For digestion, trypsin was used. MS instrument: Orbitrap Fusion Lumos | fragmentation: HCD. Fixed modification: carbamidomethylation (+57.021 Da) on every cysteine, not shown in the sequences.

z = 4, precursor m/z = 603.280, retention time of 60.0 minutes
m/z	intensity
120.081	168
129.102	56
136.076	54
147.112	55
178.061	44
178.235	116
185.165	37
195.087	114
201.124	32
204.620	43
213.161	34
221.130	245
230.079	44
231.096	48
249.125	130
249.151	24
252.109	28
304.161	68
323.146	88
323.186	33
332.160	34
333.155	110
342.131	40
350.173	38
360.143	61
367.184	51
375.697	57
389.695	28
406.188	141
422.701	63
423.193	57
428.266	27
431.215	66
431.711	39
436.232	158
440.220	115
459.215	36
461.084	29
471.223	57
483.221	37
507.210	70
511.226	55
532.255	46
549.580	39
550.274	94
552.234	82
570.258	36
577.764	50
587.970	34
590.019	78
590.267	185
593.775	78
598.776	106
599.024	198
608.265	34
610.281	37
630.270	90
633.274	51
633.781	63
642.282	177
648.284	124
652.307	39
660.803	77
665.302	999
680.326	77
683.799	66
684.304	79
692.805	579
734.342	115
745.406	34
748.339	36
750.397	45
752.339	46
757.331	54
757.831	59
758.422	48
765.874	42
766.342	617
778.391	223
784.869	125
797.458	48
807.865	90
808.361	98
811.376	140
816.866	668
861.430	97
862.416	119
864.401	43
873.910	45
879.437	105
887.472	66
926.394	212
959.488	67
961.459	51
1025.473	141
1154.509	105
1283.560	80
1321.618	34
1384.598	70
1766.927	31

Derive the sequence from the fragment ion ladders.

Converting the precursor at m/z 603.280 (4+) to neutral mass gives 2409.091 Da.

y ladder as read from the C-terminus, with water plus a proton (19.018) as the base:
y1 147.112: +128.094 = K
y3 423.193: +276.081 = a gap consistent with E + M(+15.99)
y4 552.234: +129.041 = E
y5 680.326: +128.092 = K
y6 811.376: +131.050 = M
y7 926.394: +115.018 = D
y8 1025.473: +99.079 = V
y9 1154.509: +129.036 = E
y10 1283.560: +129.051 = E
y11 1384.598: +101.038 = T
Last y -> MH+ (whole peptide): 1025.50 = an unresolved gap

b ladder (N-terminus first), start = proton (1.007):
b2 195.087: +194.080 = a gap consistent with G + H
b3 252.109: +57.022 = G
b4 323.146: +71.037 = A
b5 436.232: +113.086 = L/I
b6 550.274: +114.042 = N
b7 665.302: +115.028 = D
b8 778.391: +113.089 = L/I
b9 879.437: +101.046 = T

b 879.437 plus y 1384.598 differs from the neutral mass plus two protons by 147.07 = F

Partial sequence: (194.080 Da)GALNDLTFTEEVDMKE(276.081 Da)K. Leu and Ile weigh the same, so both are written L.

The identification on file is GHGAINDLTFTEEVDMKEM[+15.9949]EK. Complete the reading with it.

Gap 194.080 -> GH (194.080)
Gap 276.081 -> M[+15.9949]E (276.078)
Total: 2409.083 Da calculated, 2409.091 Da from the precursor.

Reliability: 0.99
Peak annotations: 147.11: y1, 423.19: y3, 552.23: y4, 680.33: y5, 811.38: y6, 406.19: y6^2, 926.39: y7, 1025.47: y8, 1154.51: y9, 577.76: y9^2, 1283.56: y10, 642.28: y10^2, 1384.60: y11, 692.81: y11^2, 766.34: y12^2, 511.23: y12^3, 816.87: y13^2, 195.09: b2, 252.11: b3, 323.15: b4, 436.23: b5, 550.27: b6, 665.30: b7, 333.16: b7^2, 778.39: b8, 389.70: b8^2, 879.44: b9, 440.22: b9^2, 129.10: y1-18, 332.16: y5-17^2, 610.28: y10-64^2, 633.27: y10-18^2, 660.80: y11-64^2, 683.80: y11-18^2, 757.33: y12-18^2, 757.83: y12-17^2, 784.87: y13-64^2, 807.87: y13-18^2, 808.36: y13-17^2, 864.40: y14-18^2, 532.26: b6-18, 648.28: b7-17, 861.43: b9-18, 862.42: b9-17, 431.22: b9-18^2, 431.71: b9-17^2, 684.30: b13-18^2, 734.34: b14-17^2, 598.78: parent-18^4, 599.02: parent-17^4, 221.13: int(TF-28), 230.08: int(ND), 231.10: int(TE), 249.13: int(TF), 342.13: int(TEE-18), 350.17: int(TFT), 360.14: int(TEE), 507.21: int(FTEE), 120.08: imm. F, 633.78: y10-18^2 isotope